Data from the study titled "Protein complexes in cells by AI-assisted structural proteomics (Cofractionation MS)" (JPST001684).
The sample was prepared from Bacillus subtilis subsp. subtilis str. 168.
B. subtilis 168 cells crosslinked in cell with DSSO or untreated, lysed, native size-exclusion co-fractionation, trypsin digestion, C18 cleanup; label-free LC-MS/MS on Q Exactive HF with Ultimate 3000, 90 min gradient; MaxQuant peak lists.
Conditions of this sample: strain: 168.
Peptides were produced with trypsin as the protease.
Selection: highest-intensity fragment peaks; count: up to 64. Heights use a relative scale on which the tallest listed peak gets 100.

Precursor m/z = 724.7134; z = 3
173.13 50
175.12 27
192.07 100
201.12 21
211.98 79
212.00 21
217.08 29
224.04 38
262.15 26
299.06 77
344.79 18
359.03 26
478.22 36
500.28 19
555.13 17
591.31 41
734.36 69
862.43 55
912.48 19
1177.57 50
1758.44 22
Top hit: SLLRNPNTVSEVQE(me)LSESR 40%
Precursor neutral mass: 2171.118 Da
What each peak is: a2 (173.13) | y1 (175.12) | b2 (201.12) | int. SE (217.08) | y2 (262.15) | y4 (478.22) | y5 (591.31) | y6 (734.36) | y7 (862.43) | y10 (1177.57)